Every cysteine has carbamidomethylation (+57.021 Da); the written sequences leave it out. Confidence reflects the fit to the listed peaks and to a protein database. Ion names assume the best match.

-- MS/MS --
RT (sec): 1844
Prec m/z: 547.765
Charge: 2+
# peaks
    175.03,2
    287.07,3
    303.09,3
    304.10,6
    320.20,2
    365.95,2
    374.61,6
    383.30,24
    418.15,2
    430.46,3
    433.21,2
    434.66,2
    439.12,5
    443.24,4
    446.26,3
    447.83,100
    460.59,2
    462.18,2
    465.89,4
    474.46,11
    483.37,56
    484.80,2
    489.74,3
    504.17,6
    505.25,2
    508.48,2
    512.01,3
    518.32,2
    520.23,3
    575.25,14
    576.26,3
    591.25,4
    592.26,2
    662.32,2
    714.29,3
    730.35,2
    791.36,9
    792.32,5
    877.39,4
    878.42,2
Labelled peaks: 304.10 = y2 +RE | 433.21 = y3 +E | 504.17 = y4 +A | 575.25 = y5 +A | 447.83 = y7^2 +YR | 520.23 = b4 | 591.25 = b5 +A | 662.32 = b6 +A | 791.36 = b7 +E | 474.46 = b8^2 +R | 287.07 = y2-NH3 | 714.29 = y6-NH3 | 877.39 = y7-NH3 | 505.25 = y4 isotope | 576.26 = y5 isotope | 592.26 = b5 isotope | 792.32 = b7 isotope | 878.42 = y7-NH3 isotope
Potential peptides:
  AEYRAAERE, probability 0.99
Elemental formula: C45H71N15O17 | Backbone bonds with an ion: 6 of 8 | From protein: Large ribosomal subunit protein uL30B (rpl702, P25457) | Location: 60-68 | Residues the ladder does not order: A1-E2, Y3-R4

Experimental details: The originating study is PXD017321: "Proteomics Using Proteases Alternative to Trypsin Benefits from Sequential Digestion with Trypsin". Species sampled: Schizosaccharomyces pombe OY26. Sample conditions: strain: oy26; material: whole cell lysate; extract: in-gel digest with GluC. The digestion used Glu-C. Instrument: LTQ Orbitrap Elite (fragmentation by CID). Fragment m/z values are accurate only to about 0.5.